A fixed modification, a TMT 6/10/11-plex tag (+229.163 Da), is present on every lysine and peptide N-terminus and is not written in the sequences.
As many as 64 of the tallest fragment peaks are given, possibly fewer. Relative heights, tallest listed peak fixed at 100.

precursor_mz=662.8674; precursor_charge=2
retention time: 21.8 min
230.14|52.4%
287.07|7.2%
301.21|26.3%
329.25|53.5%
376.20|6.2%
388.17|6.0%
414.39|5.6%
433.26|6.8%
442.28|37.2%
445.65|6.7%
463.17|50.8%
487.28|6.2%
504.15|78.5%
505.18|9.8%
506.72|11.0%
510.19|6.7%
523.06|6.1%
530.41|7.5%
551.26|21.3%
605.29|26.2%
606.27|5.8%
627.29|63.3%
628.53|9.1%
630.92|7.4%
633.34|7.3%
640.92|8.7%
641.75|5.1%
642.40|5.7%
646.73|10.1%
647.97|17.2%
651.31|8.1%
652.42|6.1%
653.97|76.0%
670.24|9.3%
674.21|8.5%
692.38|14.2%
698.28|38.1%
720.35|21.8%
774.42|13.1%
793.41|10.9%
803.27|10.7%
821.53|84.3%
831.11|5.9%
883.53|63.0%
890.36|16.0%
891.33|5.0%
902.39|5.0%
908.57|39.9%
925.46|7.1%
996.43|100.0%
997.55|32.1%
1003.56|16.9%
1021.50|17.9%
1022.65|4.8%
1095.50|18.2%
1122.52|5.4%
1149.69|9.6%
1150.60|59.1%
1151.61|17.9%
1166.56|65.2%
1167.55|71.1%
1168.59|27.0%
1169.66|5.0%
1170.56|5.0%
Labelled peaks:
mz,ion
996.43,y_8
821.53,b_5
504.15,y_4
653.97,precursor-18(2+)
883.53,y_7
1150.60,b_8
329.25,b_1
908.57,b_6
442.28,b_2
997.55,y_8 iso1
301.21,a_1
605.29,b_3
720.35,y_6
1151.61,b_8 iso1
1021.50,b_7
1003.56,b_7-18
890.36,b_6-18
692.38,b_4
793.41,a_5
505.18,y_4 iso1
633.34,y_5
287.07,y_2-17
433.26,y_7-18(2+)
487.28,y_4-17
606.27,b_3 iso1
414.39,a_2
1122.52,a_8
891.33,b_6-18 iso1
1022.65,b_7 iso1
Candidate: VIYSESLER
Assignment confidence: firm, 99%
Other possibilities: n/a
Molecular formula: C56[13C]4H98N13[15N]O19
Calculated mass: 1323.7237 Da
Precursor error: -2.6 ppm
Share of listed intensity explained: 58%
Bond coverage: 8 of 8
Protein: Intercellular adhesion molecule 4 (ICAM4, Q14773)
Residues: 174-182
Measured neutral mass: 1323.720 Da
Order not fixed by the main ion series: none

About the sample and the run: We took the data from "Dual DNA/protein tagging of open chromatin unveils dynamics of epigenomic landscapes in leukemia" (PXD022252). The biological source of the sample is Homo sapiens. Sample details: material: nuclear lysate; extract: streptavidin enrichment of biotin-tagged chromatin proteins. Digested with trypsin. Mass spectrometer: LTQ Orbitrap. Fragmentation method: CID. MS2 resolution: low (0.5 m/z tolerance).